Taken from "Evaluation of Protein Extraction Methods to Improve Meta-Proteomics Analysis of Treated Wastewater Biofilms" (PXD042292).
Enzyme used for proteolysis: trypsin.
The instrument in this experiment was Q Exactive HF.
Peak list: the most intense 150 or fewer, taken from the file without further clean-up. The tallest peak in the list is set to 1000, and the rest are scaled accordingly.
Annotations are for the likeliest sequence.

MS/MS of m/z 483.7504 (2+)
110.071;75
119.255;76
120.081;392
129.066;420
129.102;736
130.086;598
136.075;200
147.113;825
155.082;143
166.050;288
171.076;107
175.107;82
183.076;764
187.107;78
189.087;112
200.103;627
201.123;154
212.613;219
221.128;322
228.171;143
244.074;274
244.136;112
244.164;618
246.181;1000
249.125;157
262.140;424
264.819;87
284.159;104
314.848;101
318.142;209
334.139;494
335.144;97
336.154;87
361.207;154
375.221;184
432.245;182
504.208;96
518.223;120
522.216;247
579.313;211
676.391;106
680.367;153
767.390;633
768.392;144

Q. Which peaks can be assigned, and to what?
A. 246.18: y2; 147.11: y1; 183.08: b2-NH3; 129.10: y1-H2O; 767.39: y7; 200.10: b2; 130.09: y1-NH3; 334.14: int(FAD); 120.08: immonium F; 221.13: int(TF-CO); 579.31: y5; 318.14: int(STF-H2O); 432.25: y4; 249.13: int(TF); 361.21: y3; 680.37: y6; 768.39: y7 M+1; 228.17: y2-H2O; 518.22: b5-NH3; 189.09: int(ST); 171.08: int(ST-H2O); 335.14: int(FAD) M+1; 336.15: int(STF)

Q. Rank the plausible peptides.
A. AQSTFADVK
Chance of being right: 99%
Runners-up: none found